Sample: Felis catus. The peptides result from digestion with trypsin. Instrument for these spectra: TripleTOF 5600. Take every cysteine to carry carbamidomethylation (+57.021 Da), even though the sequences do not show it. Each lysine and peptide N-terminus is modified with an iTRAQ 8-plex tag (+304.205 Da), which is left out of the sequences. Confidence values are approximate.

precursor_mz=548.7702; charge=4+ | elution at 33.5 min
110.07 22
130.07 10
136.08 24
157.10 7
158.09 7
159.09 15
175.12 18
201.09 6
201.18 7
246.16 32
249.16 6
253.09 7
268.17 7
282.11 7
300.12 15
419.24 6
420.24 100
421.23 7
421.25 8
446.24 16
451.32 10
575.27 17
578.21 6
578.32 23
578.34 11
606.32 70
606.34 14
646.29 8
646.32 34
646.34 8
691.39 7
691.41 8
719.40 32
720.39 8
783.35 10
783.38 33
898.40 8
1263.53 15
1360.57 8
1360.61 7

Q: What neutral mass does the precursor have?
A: 2191.052 Da, where the mass equals 4 times (m/z − 1.00728).

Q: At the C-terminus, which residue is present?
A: R, arginine.

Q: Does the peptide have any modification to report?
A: Negative.

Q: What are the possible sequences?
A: DWILPSDYDHAEAEAR (prob. 0.99)

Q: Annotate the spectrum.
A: 175.12 y1, 246.16 y2, 446.24 y4, 575.27 y5, 646.32 y6, 783.38 y7, 898.40 y8, 1263.53 y11, 1360.57 y12, 420.24 b1, 606.32 b2, 719.40 b3, 158.09 y1-NH3, 578.32 a2, 691.41 a3, 253.09 int(DH), 282.11 int(PSD-H2O), 300.12 int(PSD), 578.21 int(PSDYD), 110.07 Imm-H, 136.08 Imm-Y, 159.09 Imm-W